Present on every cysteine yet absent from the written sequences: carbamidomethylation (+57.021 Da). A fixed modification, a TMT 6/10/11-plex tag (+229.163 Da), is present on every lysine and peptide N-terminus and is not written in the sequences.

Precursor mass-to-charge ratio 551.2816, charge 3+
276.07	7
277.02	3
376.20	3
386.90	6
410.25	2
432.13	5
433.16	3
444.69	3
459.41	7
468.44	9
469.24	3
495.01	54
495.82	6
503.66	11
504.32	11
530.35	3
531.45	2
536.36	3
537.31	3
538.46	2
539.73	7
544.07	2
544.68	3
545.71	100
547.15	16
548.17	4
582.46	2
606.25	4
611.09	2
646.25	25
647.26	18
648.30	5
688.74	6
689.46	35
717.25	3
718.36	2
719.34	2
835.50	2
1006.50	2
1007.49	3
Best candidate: TFQLDTAVDRPC (near certain)
Mods: only the fixed ones
Monoisotopic mass: 1650.8238 Da
Error: -0.5 ppm
Explained intensity: 37%
Backbone bonds with an ion: 6 of 11
Source protein: Laminin subunit alpha-5 (LAMA5, O15230)
Position in protein: 2918-2929
Precursor neutral mass: 1650.823 Da
Specificity: one end was not made by the enzyme
Residues the ladder does not order: T1-Q3, L4-T6, P11-C12
Marked peaks: 276.07 y(2), 432.13 y(3), 468.44 b(6)++, 495.01 b(7)-H2O++, 503.66 b(7)++, 547.15 y(4), 548.17 y(4) isotope, 606.25 b(3), 646.25 y(5), 688.74 b(10)++, 717.25 y(6), 1006.50 b(7)

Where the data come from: The specimen is from Homo sapiens. Proteolysis was carried out with trypsin. MS/MS on Orbitrap Fusion, fragmentation by CID. Expect fragment mass errors of up to 0.5 m/z.